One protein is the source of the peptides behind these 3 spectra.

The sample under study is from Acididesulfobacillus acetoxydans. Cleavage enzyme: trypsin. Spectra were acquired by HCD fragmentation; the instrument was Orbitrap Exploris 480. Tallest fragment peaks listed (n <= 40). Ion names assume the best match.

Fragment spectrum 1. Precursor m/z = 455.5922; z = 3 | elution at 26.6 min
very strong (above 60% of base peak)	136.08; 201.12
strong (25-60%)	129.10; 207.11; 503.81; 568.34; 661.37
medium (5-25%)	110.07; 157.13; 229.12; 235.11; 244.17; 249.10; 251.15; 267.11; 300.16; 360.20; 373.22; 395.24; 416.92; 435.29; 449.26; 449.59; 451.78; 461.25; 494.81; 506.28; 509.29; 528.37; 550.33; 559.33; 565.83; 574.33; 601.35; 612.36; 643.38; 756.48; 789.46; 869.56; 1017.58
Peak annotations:
* 360.20 = y_3
* 461.25 = y_4
* 574.33 = y_5
* 661.37 = y_6
* 789.46 = y_7
* 395.24 = y_7^2
* 451.78 = y_8^2
* 1017.58 = y_9
* 509.29 = y_9^2
* 565.83 = y_10^2
* 601.35 = y_11^2
* 235.11 = b_2
* 207.11 = a_2
* 449.59 = p-H2O^3
* 201.12 = int. SL
* 229.12 = int. ID
* 300.16 = int. AID
* 136.08 = immonium Y
Peptide call: YAIDLKSLTQGR
Match confidence: 0.99
Other candidates: none found

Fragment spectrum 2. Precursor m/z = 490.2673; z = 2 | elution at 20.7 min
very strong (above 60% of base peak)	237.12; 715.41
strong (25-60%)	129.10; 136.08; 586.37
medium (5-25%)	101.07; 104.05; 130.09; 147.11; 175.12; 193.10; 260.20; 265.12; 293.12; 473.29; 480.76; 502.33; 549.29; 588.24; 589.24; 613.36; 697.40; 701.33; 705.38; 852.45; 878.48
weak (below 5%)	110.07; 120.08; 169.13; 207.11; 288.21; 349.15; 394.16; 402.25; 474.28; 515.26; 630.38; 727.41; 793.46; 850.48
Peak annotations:
* 175.12 = y_1
* 288.21 = y_2
* 402.25 = y_3
* 473.29 = y_4
* 586.37 = y_5
* 715.41 = y_6
* 878.48 = y_7
* 265.12 = b_2
* 394.16 = b_3
* 697.40 = y_6-H2O
* 237.12 = a_2
* 293.12 = int. YE
* 136.08 = immonium Y
Peptide call: TYELANLR
Match confidence: 0.99
Other candidates: none found

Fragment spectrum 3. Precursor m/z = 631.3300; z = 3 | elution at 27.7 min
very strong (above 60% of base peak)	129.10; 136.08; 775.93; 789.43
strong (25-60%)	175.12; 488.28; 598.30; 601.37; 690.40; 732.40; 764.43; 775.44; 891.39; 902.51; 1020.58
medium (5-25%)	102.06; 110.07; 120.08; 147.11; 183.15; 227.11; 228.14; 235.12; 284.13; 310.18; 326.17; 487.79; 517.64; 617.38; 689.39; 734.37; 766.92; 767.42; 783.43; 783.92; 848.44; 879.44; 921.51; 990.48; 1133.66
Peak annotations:
* 175.12 = y_1
* 617.38 = y_5
* 732.40 = y_6
* 789.43 = y_7
* 902.51 = y_8
* 734.37 = y_13^2
* 848.44 = y_15^2
* 326.17 = b_3
* 891.39 = b_8
* 990.48 = b_9
* 102.06 = immonium E
* 120.08 = immonium F
Peptide call: VPEVFM[Oxidation]GDVIGDLNSKR
Match confidence: 0.99
Other candidates: none found

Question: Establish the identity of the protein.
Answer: Elongation factor G (DEACI_2069, A0A8S0VWZ4).

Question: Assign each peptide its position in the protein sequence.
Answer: TYELANLR (3-10), VPEVFMGDVIGDLNSKR (588-604), YAIDLKSLTQGR (631-642).

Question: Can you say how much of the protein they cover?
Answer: Coverage = 37/673 residues = 5%.